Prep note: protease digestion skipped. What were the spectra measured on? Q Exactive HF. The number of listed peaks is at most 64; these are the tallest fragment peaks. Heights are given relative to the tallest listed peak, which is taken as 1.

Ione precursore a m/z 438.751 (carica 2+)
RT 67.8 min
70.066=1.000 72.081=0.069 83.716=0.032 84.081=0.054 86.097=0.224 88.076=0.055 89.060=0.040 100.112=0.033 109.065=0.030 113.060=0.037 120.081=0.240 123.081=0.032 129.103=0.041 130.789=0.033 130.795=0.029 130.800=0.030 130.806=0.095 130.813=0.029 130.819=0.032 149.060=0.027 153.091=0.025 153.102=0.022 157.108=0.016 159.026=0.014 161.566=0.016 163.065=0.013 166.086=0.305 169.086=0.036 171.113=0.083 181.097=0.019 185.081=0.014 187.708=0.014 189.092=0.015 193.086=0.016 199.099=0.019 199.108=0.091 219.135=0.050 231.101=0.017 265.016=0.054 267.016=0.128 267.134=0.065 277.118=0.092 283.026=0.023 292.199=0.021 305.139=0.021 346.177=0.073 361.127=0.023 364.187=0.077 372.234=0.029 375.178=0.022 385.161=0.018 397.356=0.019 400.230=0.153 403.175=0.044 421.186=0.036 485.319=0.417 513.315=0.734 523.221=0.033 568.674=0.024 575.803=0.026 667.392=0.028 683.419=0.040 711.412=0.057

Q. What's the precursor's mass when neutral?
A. Using (m/z − 1.00728) × 2, the mass is 875.487 Da.

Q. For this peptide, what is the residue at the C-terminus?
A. Phenylalanine (F)

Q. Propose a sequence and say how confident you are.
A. RTAALPTF
P(correct): 95%
Next best: none in contention

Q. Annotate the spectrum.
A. 70.066 -> imm(P) | 513.315 -> b5 | 485.319 -> a5 | 166.086 -> y1 | 120.081 -> imm(F) | 86.097 -> imm(L/I) | 400.230 -> b4 | 199.108 -> internal-PT | 171.113 -> internal-PT-CO | 364.187 -> y3 | 346.177 -> y3-H2O | 267.134 -> y2 | 711.412 -> b7 | 683.419 -> a7 | 372.234 -> a4 | 181.097 -> internal-PT-H2O

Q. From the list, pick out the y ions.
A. y1, y2 and y3.